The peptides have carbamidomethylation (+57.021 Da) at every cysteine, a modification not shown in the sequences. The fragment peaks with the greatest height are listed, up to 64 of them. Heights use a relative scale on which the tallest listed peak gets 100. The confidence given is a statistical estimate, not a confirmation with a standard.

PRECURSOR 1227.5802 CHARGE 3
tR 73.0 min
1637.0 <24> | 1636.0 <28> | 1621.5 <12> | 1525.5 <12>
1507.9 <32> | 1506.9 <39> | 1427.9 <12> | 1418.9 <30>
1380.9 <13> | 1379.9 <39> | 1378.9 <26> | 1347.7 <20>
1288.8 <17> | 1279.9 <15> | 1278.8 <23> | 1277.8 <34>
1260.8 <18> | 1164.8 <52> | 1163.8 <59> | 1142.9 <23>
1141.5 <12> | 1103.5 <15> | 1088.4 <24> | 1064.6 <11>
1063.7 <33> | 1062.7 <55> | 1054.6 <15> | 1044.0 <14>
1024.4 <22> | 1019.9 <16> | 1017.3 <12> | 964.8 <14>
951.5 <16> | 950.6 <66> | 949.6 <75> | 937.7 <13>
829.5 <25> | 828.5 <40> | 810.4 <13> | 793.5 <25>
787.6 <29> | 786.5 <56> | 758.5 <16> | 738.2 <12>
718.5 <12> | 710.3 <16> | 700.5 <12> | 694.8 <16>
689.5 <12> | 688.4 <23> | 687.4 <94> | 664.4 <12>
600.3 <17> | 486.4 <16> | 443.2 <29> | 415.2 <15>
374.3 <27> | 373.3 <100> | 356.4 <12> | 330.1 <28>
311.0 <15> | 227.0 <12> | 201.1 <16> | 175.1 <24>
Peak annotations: 175.1 y1 | 201.1 b2 | 330.1 b3 | 356.4 y3-17 | 373.3 y3 | 374.3 y3 isotope | 443.2 b4 | 486.4 y4 | 600.3 y5 | 687.4 y6 | 688.4 y6 isotope | 700.5 b6 | 738.2 b13^2 | 786.5 y7 | 787.6 y7 isotope | 810.4 b7-18 | 828.5 b7 | 829.5 b7 isotope | 949.6 y8 | 1054.6 b9 | 1062.7 y9 | 1063.7 y9 isotope | 1088.4 b21^2 | 1163.8 y10 | 1164.8 y10 isotope | 1260.8 y11-17 | 1277.8 y11 | 1278.8 y11 isotope | 1378.9 y12 or y27^2 | 1506.9 y14 | 1507.9 y14 isotope | 1636.0 y15 | 1637.0 y15 isotope
Peptide candidates: {"AEELKEQPESFEGGDGGEGVEGATNTLYVSNLPTR": 0.99}
Formula: C156H242N42O61
Precursor error: +1.7 ppm
Explained intensity: 67%
Bond coverage: 19 of 34
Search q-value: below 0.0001
Species: Toxoplasma gondii
Stretches of unproven order: A1-E2, K5-E6, P8-E9, S10-G13, G14-V20, G22-T24, P33-T34

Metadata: In terms of species, the sample is from Toxoplasma gondii. Peptides were generated by digestion with trypsin. Spectrometer: Orbitrap Eclipse. Expect fragment mass errors of up to 0.5 m/z.